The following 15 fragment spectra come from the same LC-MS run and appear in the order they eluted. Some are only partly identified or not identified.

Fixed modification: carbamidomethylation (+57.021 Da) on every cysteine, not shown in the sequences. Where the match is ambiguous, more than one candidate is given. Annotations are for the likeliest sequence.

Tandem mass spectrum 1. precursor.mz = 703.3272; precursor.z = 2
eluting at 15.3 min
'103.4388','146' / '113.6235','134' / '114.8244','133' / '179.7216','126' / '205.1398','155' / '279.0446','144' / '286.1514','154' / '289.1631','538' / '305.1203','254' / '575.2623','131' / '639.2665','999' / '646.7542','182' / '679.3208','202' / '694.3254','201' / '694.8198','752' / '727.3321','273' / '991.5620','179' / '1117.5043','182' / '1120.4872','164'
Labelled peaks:
mz,ion
286.15,b2
289.16,y2
679.32,y5
694.33,p-H2O^2
694.82,p-NH3^2
727.33,b7
1117.50,b10
1120.49,y10
Top hit: REPATGDNFENR (60%)
Observed mass: 1404.640 Da

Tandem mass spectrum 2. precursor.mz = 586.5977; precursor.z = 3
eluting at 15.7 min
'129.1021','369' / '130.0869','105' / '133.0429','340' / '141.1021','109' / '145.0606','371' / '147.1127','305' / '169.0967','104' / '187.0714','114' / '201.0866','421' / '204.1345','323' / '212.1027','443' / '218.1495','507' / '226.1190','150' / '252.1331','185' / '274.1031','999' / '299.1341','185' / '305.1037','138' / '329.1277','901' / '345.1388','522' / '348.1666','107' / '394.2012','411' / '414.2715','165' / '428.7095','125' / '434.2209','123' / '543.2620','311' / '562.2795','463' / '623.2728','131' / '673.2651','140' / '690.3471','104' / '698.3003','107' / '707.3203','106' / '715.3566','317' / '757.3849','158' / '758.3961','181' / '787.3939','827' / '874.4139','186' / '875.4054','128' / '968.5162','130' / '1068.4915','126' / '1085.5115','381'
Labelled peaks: nothing assigned
Top hit: no confident match
Observed mass: 1756.771 Da

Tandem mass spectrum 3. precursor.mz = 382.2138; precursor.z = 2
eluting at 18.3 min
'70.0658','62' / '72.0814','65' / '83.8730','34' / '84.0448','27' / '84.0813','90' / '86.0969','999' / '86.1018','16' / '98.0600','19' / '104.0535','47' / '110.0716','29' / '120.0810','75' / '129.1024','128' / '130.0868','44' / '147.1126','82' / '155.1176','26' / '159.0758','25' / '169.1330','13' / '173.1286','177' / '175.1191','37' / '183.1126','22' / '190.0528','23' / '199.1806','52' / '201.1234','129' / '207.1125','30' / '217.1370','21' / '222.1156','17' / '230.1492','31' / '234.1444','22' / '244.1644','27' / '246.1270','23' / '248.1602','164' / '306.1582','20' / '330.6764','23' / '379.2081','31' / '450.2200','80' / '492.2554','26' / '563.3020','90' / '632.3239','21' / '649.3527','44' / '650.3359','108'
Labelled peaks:
mz,ion
84.08,imm(K-NH3)
86.10,imm(L/I)
129.10,y1-H2O
130.09,y1-NH3
147.11,y1
173.13,a2
183.11,b2-H2O
201.12,b2
230.15,y2-H2O
248.16,y2
450.22,y4
563.30,y5
632.32,y6-H2O
650.34,y6
Top hit: LSLSDTK (90%)
Modifications: none
Observed mass: 762.413 Da
Residues the ladder does not order: S4-D5

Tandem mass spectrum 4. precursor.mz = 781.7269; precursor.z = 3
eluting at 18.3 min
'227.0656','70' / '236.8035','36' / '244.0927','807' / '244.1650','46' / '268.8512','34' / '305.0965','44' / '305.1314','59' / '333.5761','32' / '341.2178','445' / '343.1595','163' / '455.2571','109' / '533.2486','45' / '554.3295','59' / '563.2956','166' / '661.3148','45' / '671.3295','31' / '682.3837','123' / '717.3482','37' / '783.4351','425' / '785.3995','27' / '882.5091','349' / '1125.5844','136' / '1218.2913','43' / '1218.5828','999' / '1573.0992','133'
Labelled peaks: nothing assigned
Top hit: unknown
Observed mass: 2342.159 Da

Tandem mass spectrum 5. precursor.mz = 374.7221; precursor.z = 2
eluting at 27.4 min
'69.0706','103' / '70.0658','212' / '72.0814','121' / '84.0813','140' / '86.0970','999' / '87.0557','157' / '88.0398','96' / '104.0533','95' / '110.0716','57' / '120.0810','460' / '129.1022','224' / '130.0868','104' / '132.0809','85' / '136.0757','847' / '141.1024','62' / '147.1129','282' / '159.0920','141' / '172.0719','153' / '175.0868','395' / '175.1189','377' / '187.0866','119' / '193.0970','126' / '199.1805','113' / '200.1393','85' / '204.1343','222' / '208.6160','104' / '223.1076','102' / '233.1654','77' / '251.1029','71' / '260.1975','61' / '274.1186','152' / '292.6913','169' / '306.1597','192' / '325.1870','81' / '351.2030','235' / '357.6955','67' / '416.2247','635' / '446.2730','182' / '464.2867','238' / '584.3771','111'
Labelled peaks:
mz,ion
84.08,imm(K-NH3)
86.10,imm(L/I)
87.06,a1
120.08,imm(F)
129.10,y1-H2O
130.09,y1-NH3
147.11,y1
172.07,b2
204.13,y2
351.20,y3
446.27,y4-H2O
464.29,y4
Top hit: NGIIFGK (90%)
Modifications: none
Observed mass: 747.430 Da
Residues the ladder does not order: N1-G2

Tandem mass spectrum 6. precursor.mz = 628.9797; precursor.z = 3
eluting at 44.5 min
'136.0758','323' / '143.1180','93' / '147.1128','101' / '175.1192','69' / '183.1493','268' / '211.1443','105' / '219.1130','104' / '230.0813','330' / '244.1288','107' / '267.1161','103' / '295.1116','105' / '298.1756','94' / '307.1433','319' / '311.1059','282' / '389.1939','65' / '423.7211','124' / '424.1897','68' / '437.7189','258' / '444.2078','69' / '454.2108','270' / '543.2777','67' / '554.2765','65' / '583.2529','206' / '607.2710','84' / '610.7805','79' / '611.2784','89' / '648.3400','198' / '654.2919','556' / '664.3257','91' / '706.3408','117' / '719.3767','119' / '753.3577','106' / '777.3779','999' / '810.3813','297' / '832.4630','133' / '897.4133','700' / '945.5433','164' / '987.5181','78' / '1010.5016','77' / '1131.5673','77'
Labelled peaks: nothing assigned
Top hit: unassigned
Observed mass: 1883.917 Da

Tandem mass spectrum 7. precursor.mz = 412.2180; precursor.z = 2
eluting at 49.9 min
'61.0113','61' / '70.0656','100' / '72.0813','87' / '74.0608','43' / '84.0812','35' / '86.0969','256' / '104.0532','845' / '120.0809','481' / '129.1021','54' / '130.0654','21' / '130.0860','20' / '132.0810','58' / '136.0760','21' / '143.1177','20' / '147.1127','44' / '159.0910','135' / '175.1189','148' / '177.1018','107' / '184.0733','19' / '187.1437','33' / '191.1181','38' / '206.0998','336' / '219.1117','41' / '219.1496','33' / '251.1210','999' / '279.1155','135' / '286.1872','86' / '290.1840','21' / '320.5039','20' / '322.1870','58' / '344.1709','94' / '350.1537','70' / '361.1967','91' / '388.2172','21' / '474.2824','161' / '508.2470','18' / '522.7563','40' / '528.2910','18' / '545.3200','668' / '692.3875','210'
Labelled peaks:
mz,ion
84.08,imm(K-NH3)
104.05,imm(M)
120.08,imm(F)
175.12,y1
191.12,int. FA-CO
219.11,int. FA
251.12,a2
279.12,b2
286.19,y2-NH3
350.15,b3
474.28,y4
528.29,y5-NH3
545.32,y5
692.39,y6
Top hit: MFAGNKR (50%)
Observed mass: 822.421 Da

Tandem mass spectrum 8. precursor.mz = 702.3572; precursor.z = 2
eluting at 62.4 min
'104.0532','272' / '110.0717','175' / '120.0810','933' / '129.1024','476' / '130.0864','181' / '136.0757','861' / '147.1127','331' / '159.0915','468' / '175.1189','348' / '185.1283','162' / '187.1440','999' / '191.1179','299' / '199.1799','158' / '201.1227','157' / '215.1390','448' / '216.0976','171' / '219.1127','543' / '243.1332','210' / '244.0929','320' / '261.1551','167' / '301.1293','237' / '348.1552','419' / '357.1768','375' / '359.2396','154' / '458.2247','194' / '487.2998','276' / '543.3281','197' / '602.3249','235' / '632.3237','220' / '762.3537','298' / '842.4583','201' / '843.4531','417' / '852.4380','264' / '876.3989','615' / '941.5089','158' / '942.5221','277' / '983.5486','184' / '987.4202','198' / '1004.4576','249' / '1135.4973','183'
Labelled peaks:
mz,ion
120.08,imm(F)
129.10,y1-H2O
130.09,y1-NH3
147.11,y1
983.55,y9
Top hit: DGTFTTISSLSFK (50%)
Observed mass: 1402.700 Da

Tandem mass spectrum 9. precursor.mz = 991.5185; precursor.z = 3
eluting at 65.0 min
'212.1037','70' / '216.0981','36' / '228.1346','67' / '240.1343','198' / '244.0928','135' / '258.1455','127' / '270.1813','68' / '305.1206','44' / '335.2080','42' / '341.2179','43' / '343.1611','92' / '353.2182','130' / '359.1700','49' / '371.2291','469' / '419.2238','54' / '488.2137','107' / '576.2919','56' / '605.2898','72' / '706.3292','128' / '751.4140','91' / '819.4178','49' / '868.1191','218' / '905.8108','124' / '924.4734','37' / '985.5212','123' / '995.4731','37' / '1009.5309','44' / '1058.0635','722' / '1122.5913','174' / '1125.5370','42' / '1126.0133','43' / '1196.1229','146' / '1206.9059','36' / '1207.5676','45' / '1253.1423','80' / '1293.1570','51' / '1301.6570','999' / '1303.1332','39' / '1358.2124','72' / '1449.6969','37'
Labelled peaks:
mz,ion
212.10,int. PN
228.13,int. QV
240.13,b2-H2O
258.15,b2
341.22,int. LQV
353.22,b3-H2O
359.17,int. PNF
371.23,b3
488.21,int. PNFE
576.29,y9^2
751.41,y6
868.12,y23^3
905.81,y24^3
924.47,y16^2
985.52,p-H2O^3
995.47,y8
1009.53,y18^2
1058.06,y19^2
1122.59,y20^2
1196.12,y21^2
1253.14,y22^2
1293.16,y23-NH3^2
1301.66,y23^2
1358.21,y24^2
Top hit: EKLPNFEPGLAILQVGDREDSNVYIR (90%)
Modifications: none
Observed mass: 2971.534 Da
Residues the ladder does not order: E1-K2, G9-L10, A11-D17, E19-D20, S21-R26

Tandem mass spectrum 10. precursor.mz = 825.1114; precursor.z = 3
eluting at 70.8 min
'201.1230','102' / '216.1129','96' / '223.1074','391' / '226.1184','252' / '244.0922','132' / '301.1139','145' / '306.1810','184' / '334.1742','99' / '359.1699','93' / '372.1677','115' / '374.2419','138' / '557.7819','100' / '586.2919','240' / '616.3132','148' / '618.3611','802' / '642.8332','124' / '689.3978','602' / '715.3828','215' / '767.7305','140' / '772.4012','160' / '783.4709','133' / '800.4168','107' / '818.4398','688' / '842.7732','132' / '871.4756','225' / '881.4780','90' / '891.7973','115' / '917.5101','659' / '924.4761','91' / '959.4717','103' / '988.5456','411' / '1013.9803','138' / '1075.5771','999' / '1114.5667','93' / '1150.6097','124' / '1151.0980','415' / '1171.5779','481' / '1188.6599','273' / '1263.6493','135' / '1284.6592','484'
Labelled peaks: nothing assigned
Top hit: no reliable match
Observed mass: 2472.312 Da

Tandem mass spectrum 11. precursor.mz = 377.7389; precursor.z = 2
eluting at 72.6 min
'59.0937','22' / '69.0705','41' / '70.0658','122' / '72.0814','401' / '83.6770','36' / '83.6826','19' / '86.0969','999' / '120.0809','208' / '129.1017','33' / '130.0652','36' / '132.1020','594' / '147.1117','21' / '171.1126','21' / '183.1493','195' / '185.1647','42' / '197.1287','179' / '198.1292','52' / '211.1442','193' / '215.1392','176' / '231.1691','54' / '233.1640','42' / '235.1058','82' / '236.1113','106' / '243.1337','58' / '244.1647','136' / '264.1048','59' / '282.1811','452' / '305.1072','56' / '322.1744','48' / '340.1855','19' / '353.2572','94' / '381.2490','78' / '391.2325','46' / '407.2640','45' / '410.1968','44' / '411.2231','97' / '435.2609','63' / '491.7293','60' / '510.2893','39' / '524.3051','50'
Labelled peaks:
mz,ion
70.07,imm(P)
72.08,imm(V)
86.10,imm(L/I)
132.10,y1
171.11,int. AV
183.15,int. IP-CO
211.14,int. IP
215.14,a2
231.17,y2
243.13,b2
282.18,int. PIA
322.17,b3-H2O
340.19,b3
381.25,int. PIAV
435.26,b4-H2O
524.31,b5
Top hit: EIPIAVI (25%)
Observed mass: 753.463 Da

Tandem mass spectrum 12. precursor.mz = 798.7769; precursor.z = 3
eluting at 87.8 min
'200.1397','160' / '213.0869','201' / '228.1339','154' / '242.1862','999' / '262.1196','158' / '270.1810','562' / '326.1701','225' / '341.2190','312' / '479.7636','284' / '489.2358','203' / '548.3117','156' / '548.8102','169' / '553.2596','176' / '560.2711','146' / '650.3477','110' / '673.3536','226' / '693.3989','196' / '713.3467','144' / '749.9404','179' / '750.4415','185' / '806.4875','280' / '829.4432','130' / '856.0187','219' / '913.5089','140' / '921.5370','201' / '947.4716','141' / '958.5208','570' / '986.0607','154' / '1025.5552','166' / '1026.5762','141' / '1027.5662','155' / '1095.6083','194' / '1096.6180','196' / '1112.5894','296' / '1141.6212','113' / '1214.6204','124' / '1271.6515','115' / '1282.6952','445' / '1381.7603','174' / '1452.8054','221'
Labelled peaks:
mz,ion
553.26,b5
693.40,y12^2
749.94,y13^2
750.44,y13^2 isotope
806.49,y14^2
856.02,y15^2
921.54,y16^2
986.06,y17^2
1025.56,b18^2
Top hit: (-17.03)-QALQEMVILPSLRPELFTGLR (90%)
Modifications: cyclisation to pyroglutamate on the N-terminus
Observed mass: 2393.309 Da
Residues the ladder does not order: Q1-Q4, P10-T18, G19-R21

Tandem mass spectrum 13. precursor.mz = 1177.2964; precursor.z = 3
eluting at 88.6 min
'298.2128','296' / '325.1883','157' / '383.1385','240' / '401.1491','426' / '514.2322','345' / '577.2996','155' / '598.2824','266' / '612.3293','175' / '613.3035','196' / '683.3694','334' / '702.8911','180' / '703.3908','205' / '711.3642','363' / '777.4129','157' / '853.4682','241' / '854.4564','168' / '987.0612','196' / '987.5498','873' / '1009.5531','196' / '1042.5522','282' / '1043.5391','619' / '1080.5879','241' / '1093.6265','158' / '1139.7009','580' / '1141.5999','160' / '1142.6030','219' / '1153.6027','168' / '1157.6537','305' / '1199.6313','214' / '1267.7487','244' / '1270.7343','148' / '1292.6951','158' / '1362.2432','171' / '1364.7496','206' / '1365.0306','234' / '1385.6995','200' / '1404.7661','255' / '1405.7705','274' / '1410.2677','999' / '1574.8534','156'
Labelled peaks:
mz,ion
325.19,b3
598.28,b6
683.37,a7
711.36,b7
1139.70,y10
1267.75,y11
1410.27,y24^2
1574.85,y27^2
Top hit: LPNGSELPPLFNFTEHELNIQPALNFVLLPR (60%)
Observed mass: 3528.867 Da

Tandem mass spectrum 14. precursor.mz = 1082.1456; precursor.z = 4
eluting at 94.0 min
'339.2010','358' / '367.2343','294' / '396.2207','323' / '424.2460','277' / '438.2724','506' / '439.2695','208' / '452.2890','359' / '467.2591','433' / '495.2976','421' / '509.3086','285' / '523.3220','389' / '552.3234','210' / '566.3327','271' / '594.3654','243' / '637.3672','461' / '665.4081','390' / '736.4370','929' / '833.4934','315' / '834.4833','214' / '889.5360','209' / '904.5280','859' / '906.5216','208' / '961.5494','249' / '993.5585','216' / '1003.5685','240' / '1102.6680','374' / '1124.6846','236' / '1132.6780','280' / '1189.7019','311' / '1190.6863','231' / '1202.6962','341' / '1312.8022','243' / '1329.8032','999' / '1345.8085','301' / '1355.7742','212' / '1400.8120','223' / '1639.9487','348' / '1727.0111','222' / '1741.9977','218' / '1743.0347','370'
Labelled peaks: nothing assigned
Top hit: unidentified
Observed mass: 4324.553 Da

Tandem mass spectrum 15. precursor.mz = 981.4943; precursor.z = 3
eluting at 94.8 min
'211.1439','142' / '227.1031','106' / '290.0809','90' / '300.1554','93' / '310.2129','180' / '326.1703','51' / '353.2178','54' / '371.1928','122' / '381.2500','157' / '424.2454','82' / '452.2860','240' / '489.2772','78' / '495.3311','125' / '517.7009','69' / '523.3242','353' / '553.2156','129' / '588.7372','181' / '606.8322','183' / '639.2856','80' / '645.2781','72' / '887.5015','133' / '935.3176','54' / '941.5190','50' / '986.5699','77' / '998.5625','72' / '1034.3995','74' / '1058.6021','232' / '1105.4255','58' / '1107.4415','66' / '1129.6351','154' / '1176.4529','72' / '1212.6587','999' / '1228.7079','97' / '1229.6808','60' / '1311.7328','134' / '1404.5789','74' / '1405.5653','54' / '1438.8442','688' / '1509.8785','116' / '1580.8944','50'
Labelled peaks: nothing assigned
Top hit: not identified
Observed mass: 2941.461 Da

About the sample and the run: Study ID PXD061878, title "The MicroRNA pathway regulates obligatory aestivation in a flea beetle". In terms of species, the sample is from Psylliodes chrysocephalus. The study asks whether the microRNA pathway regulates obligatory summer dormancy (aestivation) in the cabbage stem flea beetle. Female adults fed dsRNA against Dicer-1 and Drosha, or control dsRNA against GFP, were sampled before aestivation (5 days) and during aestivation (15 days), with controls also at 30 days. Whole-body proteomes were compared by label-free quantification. Conditions of this sample: material: whole body, adult females (pool of 4). Peptides were generated by digestion with trypsin. Acquisition: HCD on Q Exactive.